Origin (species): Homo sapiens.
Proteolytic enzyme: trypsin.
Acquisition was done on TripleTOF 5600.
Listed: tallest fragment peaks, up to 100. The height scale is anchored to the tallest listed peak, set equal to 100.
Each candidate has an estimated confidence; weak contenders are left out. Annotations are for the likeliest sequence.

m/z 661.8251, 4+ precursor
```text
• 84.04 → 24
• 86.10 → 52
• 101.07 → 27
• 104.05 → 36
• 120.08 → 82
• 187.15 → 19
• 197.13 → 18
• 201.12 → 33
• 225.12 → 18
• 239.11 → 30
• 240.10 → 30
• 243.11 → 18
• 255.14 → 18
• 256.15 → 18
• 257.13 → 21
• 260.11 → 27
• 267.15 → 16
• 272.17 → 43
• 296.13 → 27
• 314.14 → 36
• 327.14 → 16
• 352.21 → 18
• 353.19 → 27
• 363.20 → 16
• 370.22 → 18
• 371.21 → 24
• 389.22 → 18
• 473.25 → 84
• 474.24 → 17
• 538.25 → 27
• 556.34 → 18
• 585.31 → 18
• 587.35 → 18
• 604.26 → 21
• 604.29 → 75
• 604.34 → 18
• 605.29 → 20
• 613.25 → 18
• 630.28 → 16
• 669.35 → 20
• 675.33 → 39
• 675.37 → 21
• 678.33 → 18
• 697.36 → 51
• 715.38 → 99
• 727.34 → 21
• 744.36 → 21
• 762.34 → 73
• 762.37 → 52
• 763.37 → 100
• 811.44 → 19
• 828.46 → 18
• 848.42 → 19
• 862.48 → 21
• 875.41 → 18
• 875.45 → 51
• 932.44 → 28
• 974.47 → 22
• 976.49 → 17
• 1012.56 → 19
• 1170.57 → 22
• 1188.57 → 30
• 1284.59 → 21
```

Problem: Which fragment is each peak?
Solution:
a1: 84.04
imm L/I: 86.10
imm Q: 101.07
imm M: 104.05
imm F: 120.08
b2: 240.10
int(QN): 243.11
y2-NH3: 255.14
int(QQ): 257.13
y2: 272.17
b3: 353.19
int(FLQ): 389.22
y4: 473.25
y5: 604.29
y6: 675.33
int(PTFLQQ): 715.38
y7-H2O: 744.36
y7: 762.37
b7: 811.44
y8: 875.45
y9: 976.49
y11-H2O: 1170.57
y11: 1188.57
y12-H2O: 1284.59

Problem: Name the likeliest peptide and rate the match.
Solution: (pyro)-QQLPTFLQQM(ox)QNPDTLSAMSNPR, 0.90

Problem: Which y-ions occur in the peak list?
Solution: y2, y4, y5, y6, y7, y8, y9 and y11.

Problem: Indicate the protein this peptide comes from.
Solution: Ubiquilin-1 (UBQLN1, Q9UMX0), residues 436 to 458.

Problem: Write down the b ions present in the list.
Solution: b2, b3 and b7.

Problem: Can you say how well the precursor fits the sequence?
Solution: theoretical_mz=661.8178; error=+11.0 ppm.